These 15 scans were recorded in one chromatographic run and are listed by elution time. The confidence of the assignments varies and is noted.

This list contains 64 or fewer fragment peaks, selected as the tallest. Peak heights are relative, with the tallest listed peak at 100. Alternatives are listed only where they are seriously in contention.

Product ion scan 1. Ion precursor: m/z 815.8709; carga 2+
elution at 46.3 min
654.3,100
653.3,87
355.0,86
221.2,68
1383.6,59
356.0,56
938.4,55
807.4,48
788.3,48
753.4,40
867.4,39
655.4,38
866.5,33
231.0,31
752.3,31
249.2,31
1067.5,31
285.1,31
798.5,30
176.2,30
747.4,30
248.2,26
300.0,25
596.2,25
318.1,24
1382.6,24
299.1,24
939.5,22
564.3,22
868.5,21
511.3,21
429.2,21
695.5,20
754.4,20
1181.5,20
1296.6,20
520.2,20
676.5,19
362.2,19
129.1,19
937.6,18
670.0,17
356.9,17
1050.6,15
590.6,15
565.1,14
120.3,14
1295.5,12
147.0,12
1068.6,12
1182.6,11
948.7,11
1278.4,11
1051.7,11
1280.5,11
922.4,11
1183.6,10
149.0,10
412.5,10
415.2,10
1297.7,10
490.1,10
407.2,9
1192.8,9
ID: FTSNNEAN[Deamidated]VGSFNTK
How sure: 85%
Calculated mass: 1629.7271 Da | Intensity explained: 41% | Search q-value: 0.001 | Protein's organism: Danio rerio
Labelled peaks: y(1)-H2O+ 129.1, y(1)+ 147.0, a(2)+ 221.2, b(2)-H2O+ 231.0, y(2)+ 248.2, b(2)+ 249.2, b(3)-H2O+ 318.1, y(3)+ 362.2, b(5)+ 564.3, y(5)+ 596.2, y(6)+ 653.3, y(7)+ 752.3, y(8)+ 867.4, y(8)+ iso1 868.5, y(9)+ 938.4, y(9)+ iso1 939.5, y(10)+ 1067.5, y(10)+ iso1 1068.6, y(11)+ 1181.5, y(11)+ iso1 1182.6, y(12)+ 1295.5, y(13)+ 1382.6, b(13)+ 1383.6

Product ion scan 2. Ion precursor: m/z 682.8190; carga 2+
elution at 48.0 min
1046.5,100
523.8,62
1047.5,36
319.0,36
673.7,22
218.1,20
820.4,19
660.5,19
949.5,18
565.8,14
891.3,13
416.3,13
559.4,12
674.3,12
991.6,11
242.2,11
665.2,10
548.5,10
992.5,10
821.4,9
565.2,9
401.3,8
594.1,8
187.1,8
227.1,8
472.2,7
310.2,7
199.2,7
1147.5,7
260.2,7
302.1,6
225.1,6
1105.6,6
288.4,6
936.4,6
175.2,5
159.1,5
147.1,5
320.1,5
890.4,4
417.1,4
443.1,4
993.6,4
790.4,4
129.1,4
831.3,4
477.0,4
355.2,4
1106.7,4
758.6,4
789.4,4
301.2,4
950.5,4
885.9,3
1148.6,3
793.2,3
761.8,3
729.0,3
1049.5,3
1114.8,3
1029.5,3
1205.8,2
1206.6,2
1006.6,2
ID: C[Carbamidomethyl]GTPEC[Carbamidomethyl]TSAILR
How sure: 99%
Calculated mass: 1363.6224 Da | Intensity explained: 65% | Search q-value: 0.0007 | Protein's organism: Danio rerio
Labelled peaks: y(1)+ 175.2, b(2)+ 218.1, y(2)+ 288.4, b(3)-H2O+ 301.2, b(3)-NH3+ 302.1, b(3)+ 319.0, y(3)+ 401.3, b(4)+ 416.3, b(4)+ iso1 417.1, y(4)+ 472.2, y(9)++ 523.8, y(5)+ 559.4, y(6)+ 660.5, parent-H2O++ 673.7, y(7)+ 820.4, y(7)+ iso1 821.4, a(9)+ 936.4, y(8)+ 949.5, y(8)+ iso1 950.5, y(9)-NH3+ 1029.5, y(9)+ 1046.5, y(9)+ iso1 1047.5, a(10)+ 1049.5, y(10)+ 1147.5, y(10)+ iso1 1148.6

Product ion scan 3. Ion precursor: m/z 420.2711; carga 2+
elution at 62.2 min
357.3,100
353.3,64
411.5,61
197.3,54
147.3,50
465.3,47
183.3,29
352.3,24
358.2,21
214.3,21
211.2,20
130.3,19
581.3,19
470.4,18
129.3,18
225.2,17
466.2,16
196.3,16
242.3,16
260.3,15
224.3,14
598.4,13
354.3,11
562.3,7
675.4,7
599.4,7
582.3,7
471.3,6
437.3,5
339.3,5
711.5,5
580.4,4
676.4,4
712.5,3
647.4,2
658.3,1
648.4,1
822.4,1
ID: QLQIPIK
How sure: 99%
Calculated mass: 838.5276 Da | Intensity explained: 79% | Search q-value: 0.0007
Labelled peaks: y(1)-H2O+ 129.3, y(1)-NH3+ 130.3, y(1)+ 147.3, a(2)+ 214.3, b(2)-H2O+ 224.3, b(2)-NH3+ 225.2, b(2)+ or y(2)-H2O+ 242.3, y(2)+ 260.3, y(3)-H2O+ 339.3, b(3)-H2O+ 352.3, b(3)-NH3+ 353.3, b(3)-NH3+ iso1 354.3, y(3)+ 357.3, y(3)+ iso1 358.2, parent-H2O++ 411.5, b(4)-H2O+ 465.3, b(4)-H2O+ iso1 466.2, y(4)+ 470.4, y(4)+ iso1 471.3, b(5)-H2O+ 562.3, b(5)+ 580.4, y(5)+ 598.4, y(5)+ iso1 599.4, b(6)-H2O+ 675.4, y(6)+ 711.5, y(6)+ iso1 712.5

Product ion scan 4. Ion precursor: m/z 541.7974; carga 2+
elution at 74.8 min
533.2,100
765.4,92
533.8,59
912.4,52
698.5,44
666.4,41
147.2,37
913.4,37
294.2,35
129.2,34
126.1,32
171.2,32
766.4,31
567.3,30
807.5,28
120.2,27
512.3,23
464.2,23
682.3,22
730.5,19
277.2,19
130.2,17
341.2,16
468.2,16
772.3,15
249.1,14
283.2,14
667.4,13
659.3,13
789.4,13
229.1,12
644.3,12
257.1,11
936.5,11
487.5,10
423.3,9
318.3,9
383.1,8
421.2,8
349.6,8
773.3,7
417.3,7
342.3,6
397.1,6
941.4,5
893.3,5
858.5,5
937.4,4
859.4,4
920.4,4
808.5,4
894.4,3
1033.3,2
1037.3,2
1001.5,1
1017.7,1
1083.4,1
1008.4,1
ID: [Acetyl]-KFVSDGIFK
How sure: 85%
Calculated mass: 1081.5808 Da | Intensity explained: 58% | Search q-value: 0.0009 | Protein's organism: Danio rerio
Labelled peaks: imm F 120.2, y(1)-H2O+ 129.2, y(1)+ 147.2, b(1)+ 171.2, y(2)-NH3+ 277.2, y(2)+ 294.2, b(2)+ 318.3, b(3)+ 417.3, y(4)+ 464.2, parent-H2O++ 533.2, b(6)-NH3+ 659.3, y(6)+ 666.4, y(6)+ iso1 667.4, y(7)+ 765.4, y(7)+ iso1 766.4, b(7)-NH3+ 772.3, b(7)-NH3+ iso1 773.3, b(7)+ 789.4, y(8)+ 912.4, y(8)+ iso1 913.4, b(8)+ 936.5, b(8)+ iso1 937.4

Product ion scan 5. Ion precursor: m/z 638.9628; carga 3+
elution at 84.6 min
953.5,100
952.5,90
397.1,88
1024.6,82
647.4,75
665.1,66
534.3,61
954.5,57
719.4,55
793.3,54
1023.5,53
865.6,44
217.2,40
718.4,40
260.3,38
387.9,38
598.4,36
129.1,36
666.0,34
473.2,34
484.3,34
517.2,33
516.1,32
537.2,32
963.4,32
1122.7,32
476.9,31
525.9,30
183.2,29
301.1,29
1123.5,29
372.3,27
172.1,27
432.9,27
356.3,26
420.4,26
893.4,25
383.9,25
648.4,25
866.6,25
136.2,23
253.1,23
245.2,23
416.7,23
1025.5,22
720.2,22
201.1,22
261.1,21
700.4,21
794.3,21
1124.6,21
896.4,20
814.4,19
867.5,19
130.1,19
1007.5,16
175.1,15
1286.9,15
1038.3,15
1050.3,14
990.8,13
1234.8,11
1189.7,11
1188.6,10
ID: [Acetyl]-M[Oxidation]ETNMQVASFAYSHIK
How sure: 90%
Calculated mass: 1913.8652 Da | Intensity explained: 46% | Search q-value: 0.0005 | Protein's organism: Danio rerio
Labelled peaks: y(1)-H2O+ 129.1, imm Y 136.2, y(2)+ 260.3, b(2)-H2O+ 301.1, b(8)-H2O++ 473.2, y(8)++ 476.9, y(4)+ 484.3, b(4)-H2O+ 516.1, b(9)++ 525.9, b(4)+ 534.3, y(5)+ 647.4, y(5)+ iso1 648.4, b(5)+ 665.1, b(5)+ iso1 666.0, y(6)-H2O+ 700.4, y(6)+ 718.4, b(6)+ 793.3, b(6)+ iso1 794.3, y(7)+ 865.6, y(7)+ iso1 866.6, y(8)+ 952.5, b(8)+ 963.4, y(9)+ 1023.5, b(9)+ 1050.3, y(10)+ 1122.7

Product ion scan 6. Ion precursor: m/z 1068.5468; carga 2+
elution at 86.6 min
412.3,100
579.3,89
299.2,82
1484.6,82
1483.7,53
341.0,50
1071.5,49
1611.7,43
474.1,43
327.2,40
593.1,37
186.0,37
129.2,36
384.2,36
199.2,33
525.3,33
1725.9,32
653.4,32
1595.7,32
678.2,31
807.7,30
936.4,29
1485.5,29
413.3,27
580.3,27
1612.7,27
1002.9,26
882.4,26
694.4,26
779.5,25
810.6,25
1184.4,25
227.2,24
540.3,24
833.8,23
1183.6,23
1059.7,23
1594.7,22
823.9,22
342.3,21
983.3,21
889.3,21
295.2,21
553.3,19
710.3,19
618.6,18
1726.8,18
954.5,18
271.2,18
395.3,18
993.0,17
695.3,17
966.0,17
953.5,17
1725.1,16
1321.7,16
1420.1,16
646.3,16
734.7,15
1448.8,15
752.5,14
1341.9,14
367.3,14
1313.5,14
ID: ILNALQGNEISTSTDPTKFS
How sure: 99%
Calculated mass: 2135.0746 Da | Intensity explained: 44% | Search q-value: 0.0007 | Protein's organism: Danio rerio
Labelled peaks: a(2)+ 199.2, b(2)+ 227.2, b(3)+ 341.0, a(4)+ 384.2, b(4)-NH3+ 395.3, b(4)+ 412.3, b(4)+ iso1 413.3, b(5)+ 525.3, y(5)+ 579.3, y(5)+ iso1 580.3, b(6)+ 653.4, y(6)+ 694.4, b(7)+ 710.3, y(8)+ 882.4, b(9)-NH3+ 936.4, b(9)+ 953.5, y(9)+ 983.3, y(19)-H2O++ 1002.9, parent-H2O++ 1059.7, y(11)+ 1183.6, y(14)+ 1483.7, y(15)-NH3+ 1594.7, y(15)+ 1611.7, y(15)+ iso1 1612.7

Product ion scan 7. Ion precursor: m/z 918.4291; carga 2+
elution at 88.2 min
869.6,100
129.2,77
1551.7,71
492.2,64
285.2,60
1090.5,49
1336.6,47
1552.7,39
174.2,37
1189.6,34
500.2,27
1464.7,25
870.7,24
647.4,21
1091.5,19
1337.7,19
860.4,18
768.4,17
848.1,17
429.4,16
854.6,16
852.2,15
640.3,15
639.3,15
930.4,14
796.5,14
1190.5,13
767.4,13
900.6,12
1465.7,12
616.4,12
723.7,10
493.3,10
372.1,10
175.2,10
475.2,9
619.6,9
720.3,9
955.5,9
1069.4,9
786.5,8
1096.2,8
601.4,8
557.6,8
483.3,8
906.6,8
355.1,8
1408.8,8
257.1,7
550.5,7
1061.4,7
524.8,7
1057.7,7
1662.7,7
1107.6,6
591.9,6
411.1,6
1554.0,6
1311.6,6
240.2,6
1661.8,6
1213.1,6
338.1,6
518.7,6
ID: [Carbamidomethyl]-VQSGAFVC[Carbamidomethyl]YQFPGYR
How sure: 70%
Labelled peaks: a(1)+ 129.2, y(1)+ 175.2, a(2)+ 257.1, b(2)+ 285.2, y(2)+ 338.1, b(3)-NH3+ 355.1, b(3)+ 372.1, b(4)-H2O+ 411.1, b(4)+ 429.4, y(4)-NH3+ 475.2, b(5)-NH3+ 483.3, y(4)+ 492.2, y(4)+ iso1 493.3, b(5)+ 500.2, y(5)+ 639.3, b(6)+ 647.4, y(6)+ 767.4, b(8)+ 906.6, y(7)+ 930.4, b(9)+ 1069.4, y(8)+ 1090.5, y(8)+ iso1 1091.5, y(9)+ 1189.6, y(9)+ iso1 1190.5, y(10)+ 1336.6, y(10)+ iso1 1337.7, y(12)+ 1464.7, y(12)+ iso1 1465.7, y(13)+ 1551.7, y(13)+ iso1 1552.7

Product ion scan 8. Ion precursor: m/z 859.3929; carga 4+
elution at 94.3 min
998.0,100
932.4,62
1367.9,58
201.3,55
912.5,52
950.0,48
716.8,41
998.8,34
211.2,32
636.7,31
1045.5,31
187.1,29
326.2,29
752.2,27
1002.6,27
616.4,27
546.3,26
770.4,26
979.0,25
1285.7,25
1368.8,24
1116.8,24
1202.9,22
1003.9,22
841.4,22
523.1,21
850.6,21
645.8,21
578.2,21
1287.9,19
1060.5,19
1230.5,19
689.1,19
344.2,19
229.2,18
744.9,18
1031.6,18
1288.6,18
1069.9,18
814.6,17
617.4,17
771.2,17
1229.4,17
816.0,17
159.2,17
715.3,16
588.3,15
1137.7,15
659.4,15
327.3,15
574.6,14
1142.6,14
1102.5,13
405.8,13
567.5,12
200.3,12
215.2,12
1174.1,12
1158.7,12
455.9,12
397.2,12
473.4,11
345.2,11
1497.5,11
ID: EVDVGSLC[Carbamidomethyl]DNIEVDRESGDLWLGC[Carbamidomethyl]HPNGYK at M+1
How sure: 95%
Calculated mass: 3432.5351 Da | Intensity explained: 47% | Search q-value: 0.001 | Protein's organism: Danio rerio
Labelled peaks: imm W 159.2, a(2)+ 201.3, b(2)-H2O+ 211.2, b(2)+ 229.2, b(3)-H2O+ 326.2, b(3)+ 344.2, y(5)+ 578.2, y(10)++ 616.4, y(6)+ 715.3, y(19)+++ 744.9, y(23)+++ 912.5, y(8)+ 932.4, y(24)+++ 950.0, y(25)+++ or b(18)-H2O++ 979.0, y(26)+++ 998.0, y(17)++ 1002.6, y(9)+ 1045.5, y(19)++ 1116.8, y(21)++ 1230.5, y(22)++ 1287.9, y(23)++ 1367.9

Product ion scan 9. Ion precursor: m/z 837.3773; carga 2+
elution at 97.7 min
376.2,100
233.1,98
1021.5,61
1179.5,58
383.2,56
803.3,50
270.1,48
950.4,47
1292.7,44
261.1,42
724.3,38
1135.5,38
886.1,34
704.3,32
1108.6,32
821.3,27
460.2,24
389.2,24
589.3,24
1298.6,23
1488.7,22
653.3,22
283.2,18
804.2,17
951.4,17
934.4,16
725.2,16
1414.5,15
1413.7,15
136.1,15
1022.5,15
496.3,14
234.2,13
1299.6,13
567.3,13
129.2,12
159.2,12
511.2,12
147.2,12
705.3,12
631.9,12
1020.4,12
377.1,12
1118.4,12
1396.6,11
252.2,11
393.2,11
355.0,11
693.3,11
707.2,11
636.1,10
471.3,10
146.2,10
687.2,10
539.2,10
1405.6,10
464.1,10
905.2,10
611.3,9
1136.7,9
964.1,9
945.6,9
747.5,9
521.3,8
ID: [Delta:H(2)C(2)]-SFDYNAFVDEANQK
How sure: 65%
Labelled peaks: imm Y 136.1, y(1)+ 147.2, a(2)+ 233.1, b(2)+ 261.1, b(3)+ 376.2, b(3)+ iso1 377.1, y(3)+ 389.2, y(4)+ 460.2, a(4)+ 511.2, b(4)-H2O+ 521.3, b(4)+ 539.2, y(5)+ 589.3, b(5)-NH3+ 636.1, b(5)+ 653.3, y(6)+ 704.3, y(6)+ iso1 705.3, b(6)-NH3+ or y(12)++ 707.2, b(6)+ 724.3, b(6)+ iso1 725.2, y(7)+ 803.3, y(7)+ iso1 804.2, y(8)+ 950.4, y(8)+ iso1 951.4, y(9)+ 1021.5, y(9)+ iso1 1022.5, y(10)+ 1135.5, y(10)+ iso1 1136.7, y(11)+ 1298.6, y(11)+ iso1 1299.6, y(12)-NH3+ 1396.6, y(12)+ 1413.7, y(12)+ iso1 1414.5

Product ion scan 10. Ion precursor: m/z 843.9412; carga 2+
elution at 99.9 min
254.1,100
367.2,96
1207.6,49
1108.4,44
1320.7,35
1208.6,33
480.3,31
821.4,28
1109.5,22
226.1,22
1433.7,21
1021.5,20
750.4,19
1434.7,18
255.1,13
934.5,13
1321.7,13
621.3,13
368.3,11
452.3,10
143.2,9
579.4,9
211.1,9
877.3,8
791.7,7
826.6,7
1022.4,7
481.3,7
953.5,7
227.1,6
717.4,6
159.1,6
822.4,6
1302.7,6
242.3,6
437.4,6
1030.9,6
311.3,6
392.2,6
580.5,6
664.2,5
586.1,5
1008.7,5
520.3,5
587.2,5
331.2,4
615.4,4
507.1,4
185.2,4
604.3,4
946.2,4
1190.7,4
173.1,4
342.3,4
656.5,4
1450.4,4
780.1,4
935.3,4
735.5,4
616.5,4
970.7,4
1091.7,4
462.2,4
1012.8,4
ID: [Delta:H(2)C(2)]-VQLIVSSIAENDNMK
How sure: 85%
Calculated mass: 1685.8658 Da | Intensity explained: 78% | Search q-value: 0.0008
Labelled peaks: a(2)+ 226.1, b(2)+ 254.1, b(3)+ 367.2, b(3)+ iso1 368.3, y(3)+ 392.2, a(4)+ 452.3, b(4)-H2O+ 462.2, b(4)+ 480.3, b(4)+ iso1 481.3, y(4)+ 507.1, b(5)+ 579.4, y(5)+ 621.3, y(13)++ 717.4, b(7)-H2O+ 735.5, y(6)+ 750.4, y(7)+ 821.4, y(7)+ iso1 822.4, y(8)+ 934.5, y(8)+ iso1 935.3, y(9)+ 1021.5, y(9)+ iso1 1022.4, y(10)+ 1108.4, y(10)+ iso1 1109.5, y(11)+ 1207.6, y(11)+ iso1 1208.6, y(12)-H2O+ 1302.7, y(12)+ 1320.7, y(12)+ iso1 1321.7, y(13)+ 1433.7, y(13)+ iso1 1434.7

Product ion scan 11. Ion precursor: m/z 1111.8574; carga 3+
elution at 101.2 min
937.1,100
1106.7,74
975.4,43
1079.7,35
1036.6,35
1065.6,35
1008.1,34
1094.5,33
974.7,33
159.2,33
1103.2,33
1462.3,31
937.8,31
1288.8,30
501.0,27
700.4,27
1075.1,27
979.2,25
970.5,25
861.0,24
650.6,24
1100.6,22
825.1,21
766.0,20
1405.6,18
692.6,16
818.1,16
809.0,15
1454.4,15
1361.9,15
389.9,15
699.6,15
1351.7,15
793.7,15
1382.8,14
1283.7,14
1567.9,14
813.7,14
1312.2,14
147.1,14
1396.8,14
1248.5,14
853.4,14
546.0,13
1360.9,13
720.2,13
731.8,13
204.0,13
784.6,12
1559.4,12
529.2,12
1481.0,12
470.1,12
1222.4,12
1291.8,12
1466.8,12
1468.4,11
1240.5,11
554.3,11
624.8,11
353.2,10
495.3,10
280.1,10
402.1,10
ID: unassigned

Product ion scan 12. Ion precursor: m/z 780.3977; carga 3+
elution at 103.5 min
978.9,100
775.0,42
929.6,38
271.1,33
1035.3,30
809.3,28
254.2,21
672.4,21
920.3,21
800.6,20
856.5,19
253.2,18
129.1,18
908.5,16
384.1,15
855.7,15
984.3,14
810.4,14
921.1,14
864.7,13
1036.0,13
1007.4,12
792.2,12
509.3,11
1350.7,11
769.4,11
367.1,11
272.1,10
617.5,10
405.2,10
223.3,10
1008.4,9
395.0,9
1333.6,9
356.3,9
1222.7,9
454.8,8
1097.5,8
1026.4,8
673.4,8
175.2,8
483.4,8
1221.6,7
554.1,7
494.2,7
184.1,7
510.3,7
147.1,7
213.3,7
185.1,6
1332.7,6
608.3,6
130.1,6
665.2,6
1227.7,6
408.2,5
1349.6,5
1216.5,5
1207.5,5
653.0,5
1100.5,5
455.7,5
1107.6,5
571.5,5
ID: [Acetyl]-NNLVEQHIQDVVVHYTFNK
How sure: 55%
Labelled peaks: a(1)+ or y(1)-H2O+ 129.1, y(1)+ 147.1, b(2)-H2O+ 253.2, b(2)-NH3+ 254.2, b(2)+ 271.1, a(3)+ 356.3, b(3)-NH3+ 367.1, b(3)+ 384.1, y(6)++ 405.2, y(3)+ 408.2, y(7)++ 454.8, b(4)+ 483.4, y(4)+ 509.3, y(9)++ 554.1, b(10)-H2O++ 608.3, b(10)++ 617.5, y(5)+ 672.4, y(5)+ iso1 673.4, y(6)-NH3+ or y(13)-NH3++ 792.2, y(13)++ 800.6, y(6)+ 809.3, y(6)+ iso1 810.4, y(14)++ 864.7, y(7)+ 908.5, y(16)++ 978.9, y(8)+ 1007.4, y(8)+ iso1 1008.4, y(17)++ 1035.3, b(18)++ 1097.5, b(9)-H2O+ 1100.5, b(10)-NH3+ 1216.5, y(10)+ 1221.6, b(11)+ 1332.7, y(11)+ 1349.6

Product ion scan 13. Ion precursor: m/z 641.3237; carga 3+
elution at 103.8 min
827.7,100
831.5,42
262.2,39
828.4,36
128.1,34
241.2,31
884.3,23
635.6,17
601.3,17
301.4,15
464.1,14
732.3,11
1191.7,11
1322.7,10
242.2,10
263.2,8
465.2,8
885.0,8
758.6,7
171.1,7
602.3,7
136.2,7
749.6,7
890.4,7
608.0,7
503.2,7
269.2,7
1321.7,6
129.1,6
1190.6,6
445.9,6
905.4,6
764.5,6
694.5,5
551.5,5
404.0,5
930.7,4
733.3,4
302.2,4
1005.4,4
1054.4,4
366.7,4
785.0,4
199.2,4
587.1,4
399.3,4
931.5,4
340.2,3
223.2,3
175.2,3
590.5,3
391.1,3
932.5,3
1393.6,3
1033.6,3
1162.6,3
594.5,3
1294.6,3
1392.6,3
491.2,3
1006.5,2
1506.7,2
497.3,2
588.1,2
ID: [Acetyl]-LISFRPIYSAMHSDSR
How sure: 90%
Calculated mass: 1920.9516 Da | Intensity explained: 57% | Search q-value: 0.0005 | Protein's organism: Danio rerio
Labelled peaks: a(1)+ 128.1, imm Y 136.2, y(1)+ 175.2, a(2)+ 241.2, y(2)+ 262.2, b(2)+ 269.2, y(5)++ 301.4, y(6)++ 366.7, y(4)+ 464.1, b(4)+ 503.2, y(5)+ 601.3, y(5)+ iso1 602.3, parent-H2O+++ 635.6, y(6)+ 732.3, y(6)+ iso1 733.3, b(13)-H2O++ 764.5, y(14)++ 827.7, y(15)++ 884.3, y(8)+ 890.4, b(10)+ 1190.6, b(11)+ 1321.7

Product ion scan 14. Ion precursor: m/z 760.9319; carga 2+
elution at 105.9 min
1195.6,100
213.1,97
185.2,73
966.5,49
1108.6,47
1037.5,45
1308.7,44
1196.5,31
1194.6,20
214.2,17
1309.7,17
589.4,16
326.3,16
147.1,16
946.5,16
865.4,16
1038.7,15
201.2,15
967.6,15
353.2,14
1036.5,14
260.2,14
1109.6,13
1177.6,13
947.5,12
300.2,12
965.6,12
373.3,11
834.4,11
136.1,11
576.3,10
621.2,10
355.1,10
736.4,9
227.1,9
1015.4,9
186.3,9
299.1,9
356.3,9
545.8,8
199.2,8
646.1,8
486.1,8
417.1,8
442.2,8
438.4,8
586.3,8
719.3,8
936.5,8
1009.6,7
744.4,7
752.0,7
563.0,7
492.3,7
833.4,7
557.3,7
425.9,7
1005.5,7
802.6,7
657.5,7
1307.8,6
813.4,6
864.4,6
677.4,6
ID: VLLSAATEN[Deamidated]TFLLK
How sure: 98%
Calculated mass: 1519.8498 Da | Intensity explained: 63% | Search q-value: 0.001 | Protein's organism: Danio rerio
Labelled peaks: y(1)+ 147.1, a(2)+ 185.2, b(2)+ 213.1, y(2)+ 260.2, b(3)+ 326.3, y(3)+ 373.3, y(10)-H2O++ 545.8, y(11)-H2O++ 589.4, y(6)+ 736.4, parent-H2O++ 752.0, y(7)+ 865.4, y(8)+ 966.5, y(8)+ iso1 967.6, y(9)+ 1037.5, y(9)+ iso1 1038.7, y(10)+ 1108.6, y(10)+ iso1 1109.6, y(11)-H2O+ 1177.6, y(11)+ 1195.6, y(11)+ iso1 1196.5, y(12)+ 1308.7, y(12)+ iso1 1309.7

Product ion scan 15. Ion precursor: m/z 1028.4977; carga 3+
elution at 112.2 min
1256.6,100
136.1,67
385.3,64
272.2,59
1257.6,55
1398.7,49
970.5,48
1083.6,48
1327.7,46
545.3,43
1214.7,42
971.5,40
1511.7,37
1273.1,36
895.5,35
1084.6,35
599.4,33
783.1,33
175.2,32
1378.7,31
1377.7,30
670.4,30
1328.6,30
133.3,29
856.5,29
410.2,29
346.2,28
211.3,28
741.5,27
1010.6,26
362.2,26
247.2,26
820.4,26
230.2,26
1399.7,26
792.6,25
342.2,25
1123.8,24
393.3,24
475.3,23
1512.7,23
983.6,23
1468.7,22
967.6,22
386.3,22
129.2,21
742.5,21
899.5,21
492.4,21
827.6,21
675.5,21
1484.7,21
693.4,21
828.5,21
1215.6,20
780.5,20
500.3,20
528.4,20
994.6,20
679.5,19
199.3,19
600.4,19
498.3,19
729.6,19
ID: MDYYYTPLMIGAAGSAYMINDAATILPR at M+1
How sure: 99%
Calculated mass: 3081.4650 Da | Intensity explained: 36% | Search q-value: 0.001
Labelled peaks: imm Y 136.1, y(1)+ 175.2, b(2)+ 247.2, y(2)+ 272.2, y(3)+ 385.3, y(3)+ iso1 386.3, b(3)+ 410.2, y(4)+ 498.3, y(5)+ 599.4, y(6)+ 670.4, y(7)+ 741.5, y(8)+ 856.5, y(9)+ 970.5, y(10)+ 1083.6, y(10)+ iso1 1084.6, y(22)++ 1123.8, y(11)+ 1214.7, y(11)+ iso1 1215.6, y(12)+ 1377.7, y(12)+ iso1 1378.7

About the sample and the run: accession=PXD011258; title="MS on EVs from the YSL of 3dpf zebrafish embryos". The sample under study is from Danio rerio. Conditions of this sample: material: extracellular vesicles. Protease used: trypsin. Mass spectrometer: LTQ Orbitrap. Fragmentation method: HCD. The fragment scans are low resolution (about ±0.5 m/z).